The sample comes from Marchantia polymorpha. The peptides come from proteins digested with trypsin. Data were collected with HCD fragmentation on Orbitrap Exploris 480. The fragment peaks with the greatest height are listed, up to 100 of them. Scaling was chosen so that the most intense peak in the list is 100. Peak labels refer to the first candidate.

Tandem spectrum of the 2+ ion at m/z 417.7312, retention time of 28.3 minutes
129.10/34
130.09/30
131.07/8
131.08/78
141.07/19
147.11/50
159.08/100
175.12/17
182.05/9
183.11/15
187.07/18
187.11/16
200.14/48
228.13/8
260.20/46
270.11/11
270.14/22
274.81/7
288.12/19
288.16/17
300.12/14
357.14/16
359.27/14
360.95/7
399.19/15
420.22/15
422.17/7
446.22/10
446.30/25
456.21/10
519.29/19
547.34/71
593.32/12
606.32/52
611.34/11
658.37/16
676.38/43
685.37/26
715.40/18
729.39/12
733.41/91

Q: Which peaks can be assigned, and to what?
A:
y1 +K	147.11
y2 +L	260.20
y3 +V	359.27
y4 +S	446.30
y5 +T	547.34
y6 +E	676.38
y7 +G	733.41
b2 +TG	159.08
b3 +E	288.12
y1-H2O	129.10
y1-NH3	130.09
y6-H2O	658.37
y7-H2O	715.40
b2-H2O	141.07
b3-H2O	270.11
a2	131.08
int(GE)	187.07
int(SV)	187.11
int(TSV-H2O)	270.14
int(TSV)	288.16

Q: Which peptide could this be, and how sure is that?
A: TGETSVLK
How sure: 99%
Alternatives: n/a

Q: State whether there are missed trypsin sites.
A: It has none.

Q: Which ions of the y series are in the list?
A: y1, y2, y3, y4, y5, y6 and y7.

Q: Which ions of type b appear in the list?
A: b2 and b3.